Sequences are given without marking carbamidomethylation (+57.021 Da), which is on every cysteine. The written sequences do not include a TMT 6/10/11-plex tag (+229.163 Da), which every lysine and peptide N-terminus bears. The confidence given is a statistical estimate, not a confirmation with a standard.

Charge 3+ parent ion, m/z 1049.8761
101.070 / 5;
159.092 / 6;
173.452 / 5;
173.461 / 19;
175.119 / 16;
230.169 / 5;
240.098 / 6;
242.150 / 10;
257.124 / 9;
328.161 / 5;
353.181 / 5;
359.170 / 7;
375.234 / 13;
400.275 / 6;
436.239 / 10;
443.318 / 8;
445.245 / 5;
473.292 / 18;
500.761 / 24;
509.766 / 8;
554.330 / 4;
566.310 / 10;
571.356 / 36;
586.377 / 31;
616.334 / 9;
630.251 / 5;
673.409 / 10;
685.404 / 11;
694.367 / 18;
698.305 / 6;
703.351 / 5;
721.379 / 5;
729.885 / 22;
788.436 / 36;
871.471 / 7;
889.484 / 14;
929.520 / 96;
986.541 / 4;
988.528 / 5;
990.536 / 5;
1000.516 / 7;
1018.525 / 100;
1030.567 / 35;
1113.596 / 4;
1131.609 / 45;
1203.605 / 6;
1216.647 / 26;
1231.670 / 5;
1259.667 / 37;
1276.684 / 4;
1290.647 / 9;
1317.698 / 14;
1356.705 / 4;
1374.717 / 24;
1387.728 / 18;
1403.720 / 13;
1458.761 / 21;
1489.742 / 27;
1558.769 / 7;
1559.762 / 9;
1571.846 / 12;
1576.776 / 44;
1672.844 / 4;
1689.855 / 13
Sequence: SGVISDTELQQALSN(deam)GTWTPFNPVTVR - confident
Modified residues: deamidation on N15 | Calculated mass: 3146.6087 Da | Bond coverage: 21 of 26 | Protein's organism: Homo sapiens | Precursor neutral mass: 3146.606 Da | Residues the ladder does not order: S1-V3, P20-F21, P23-V24, T25-V26
Peak labels: 101.070 is immonium Q, 159.092 is immonium W, 175.119 is y1, 230.169 is tag ion, 242.150 is int LQ, 257.124 is int QQ, 328.161 is int QQA, 359.170 is int PFN, 375.234 is y3, 473.292 is b3, 554.330 is y5-17, 571.356 is y5, 586.377 is b4, 673.409 is b5, 685.404 is y6, 788.436 is b6, 871.471 is b7-18, 889.484 is b7, 929.520 is y8, 990.536 is a8, 1000.516 is b8-18, 1018.525 is b8, 1030.567 is y9, 1113.596 is b9-18, 1131.609 is b9, 1216.647 is y10, 1231.670 is a10, 1259.667 is b10, 1317.698 is y11, 1356.705 is y12-18, 1374.717 is y12, 1387.728 is b11, 1458.761 is b12, 1489.742 is y13, 1558.769 is y14-18, 1559.762 is y14-17, 1571.846 is b13, 1576.776 is y14, 1672.844 is y15-17, 1689.855 is y15

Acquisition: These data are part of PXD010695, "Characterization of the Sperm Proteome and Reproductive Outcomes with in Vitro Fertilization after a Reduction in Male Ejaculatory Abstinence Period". Species sampled: Homo sapiens. Sample details: material: sperm from semen; clinical group: normal. The protein sample was treated with trypsin for digestion. For these measurements the instrument was Orbitrap Fusion and fragmentation was done by HCD.